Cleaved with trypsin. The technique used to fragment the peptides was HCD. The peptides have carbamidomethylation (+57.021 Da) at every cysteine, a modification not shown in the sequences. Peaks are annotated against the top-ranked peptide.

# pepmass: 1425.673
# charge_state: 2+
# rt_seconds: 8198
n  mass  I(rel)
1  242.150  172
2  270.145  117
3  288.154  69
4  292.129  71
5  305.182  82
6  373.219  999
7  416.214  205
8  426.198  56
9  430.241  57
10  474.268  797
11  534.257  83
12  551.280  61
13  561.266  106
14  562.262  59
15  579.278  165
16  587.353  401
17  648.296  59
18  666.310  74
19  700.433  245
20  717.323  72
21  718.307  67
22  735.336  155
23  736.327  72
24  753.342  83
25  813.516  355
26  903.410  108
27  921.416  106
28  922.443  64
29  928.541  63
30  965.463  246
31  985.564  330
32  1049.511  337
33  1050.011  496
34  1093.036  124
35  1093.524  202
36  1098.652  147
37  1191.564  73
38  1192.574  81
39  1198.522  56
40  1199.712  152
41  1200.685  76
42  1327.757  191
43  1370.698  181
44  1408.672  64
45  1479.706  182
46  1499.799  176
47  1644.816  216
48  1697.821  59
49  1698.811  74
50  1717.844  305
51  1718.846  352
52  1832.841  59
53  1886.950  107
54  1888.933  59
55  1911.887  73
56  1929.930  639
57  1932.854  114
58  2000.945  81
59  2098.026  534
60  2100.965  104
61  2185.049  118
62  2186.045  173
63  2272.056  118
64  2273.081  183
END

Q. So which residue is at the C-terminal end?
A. Arginine, written R.

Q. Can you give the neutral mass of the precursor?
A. Take the m/z, subtract 1.00728, multiply what remains by 2, and you get 2849.331 Da.

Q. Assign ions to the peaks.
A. int LQ = 242.150; b3-H2O = 270.145; b3 = 288.154; int QY = 292.129; y3 = 373.219; b4 = 416.214; y4 = 474.268; a5 = 551.280; b5-H2O = 561.266; b5 = 579.278; y5 = 587.353; b6-H2O = 648.296; b6 = 666.310; y6 = 700.433; b7-H2O = 735.336; b7-NH3 = 736.327; b7 = 753.342; y7 = 813.516; b9-H2O = 903.410; b9 = 921.416; y8 = 928.541; y18++ = 965.463; y9 = 985.564; y20++ = 1049.511; y20++ M+1 = 1050.011; y21++ = 1093.036; y10 = 1098.652; y11 = 1199.712; y16 = 1717.844; y16 M+1 = 1718.846; y17 = 1832.841; y18-H2O = 1911.887; y18 = 1929.930; y19 = 2000.945; y20 = 2098.026; y21 = 2185.049; y21 M+1 = 2186.045; y22 = 2272.056

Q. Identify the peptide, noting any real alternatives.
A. SSLQYSSPAPDGCGDQ[Deamidated]TLGDLLLTPTR [0.99]

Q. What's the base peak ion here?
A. That's y3 at m/z 373.219, in other words the last 3 residues (PTR), charge 1+.

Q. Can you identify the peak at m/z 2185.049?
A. Peak at m/z 2185.049, assigned y21: the last 21 residues (SPAPDGCGDQTLGDLLLTPTR), charge 1+.

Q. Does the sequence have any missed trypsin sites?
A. Zero missed sites.

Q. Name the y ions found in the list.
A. y3, y4, y5, y6, y7, y8, y9, y10, y11, y16, y17, y18, y19, y20, y21 and y22.